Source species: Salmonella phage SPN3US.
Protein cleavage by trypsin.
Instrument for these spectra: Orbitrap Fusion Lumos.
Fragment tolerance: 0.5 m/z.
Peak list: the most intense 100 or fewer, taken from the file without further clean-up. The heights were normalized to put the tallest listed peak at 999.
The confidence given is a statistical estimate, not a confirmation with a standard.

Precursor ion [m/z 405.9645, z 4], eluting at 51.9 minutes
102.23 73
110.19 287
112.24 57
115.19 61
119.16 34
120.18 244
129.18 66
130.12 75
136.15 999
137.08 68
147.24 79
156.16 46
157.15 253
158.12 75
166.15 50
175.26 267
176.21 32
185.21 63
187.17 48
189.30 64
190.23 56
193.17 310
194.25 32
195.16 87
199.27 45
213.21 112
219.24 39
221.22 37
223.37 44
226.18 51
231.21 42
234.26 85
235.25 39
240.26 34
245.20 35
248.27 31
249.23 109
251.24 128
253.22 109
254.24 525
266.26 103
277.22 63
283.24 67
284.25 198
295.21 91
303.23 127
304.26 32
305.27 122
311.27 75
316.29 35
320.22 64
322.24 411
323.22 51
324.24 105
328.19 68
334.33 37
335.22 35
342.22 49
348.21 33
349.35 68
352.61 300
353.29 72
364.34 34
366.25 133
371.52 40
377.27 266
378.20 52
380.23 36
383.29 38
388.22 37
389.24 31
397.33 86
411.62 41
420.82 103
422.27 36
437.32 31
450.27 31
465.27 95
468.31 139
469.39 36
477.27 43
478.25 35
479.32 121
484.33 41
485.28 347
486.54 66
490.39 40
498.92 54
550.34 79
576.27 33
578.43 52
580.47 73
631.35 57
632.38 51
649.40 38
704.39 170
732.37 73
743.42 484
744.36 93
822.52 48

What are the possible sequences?
ALIHDVPDEYAIHK
Probability: 0.99
Other candidates: none close

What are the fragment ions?
immonium Y (136.15); y6-NH3 (743.42); immonium H (110.19); a2 (157.15); y2 (284.25); y4 (468.31); y6-NH3 isotope (744.36); y3 (397.33); y1 (147.24); b5 (550.34); b2 (185.21); b6 (649.40); y4 isotope (469.39)

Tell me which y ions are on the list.
y1, y2, y3 and y4.

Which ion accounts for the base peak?
m/z 136.15 is due to immonium Y, that is, the immonium ion of tyrosine.

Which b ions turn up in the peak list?
b2, b5 and b6.

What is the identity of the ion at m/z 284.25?
That's y2 at m/z 284.25, in other words the last 2 residues (HK), charge 1+.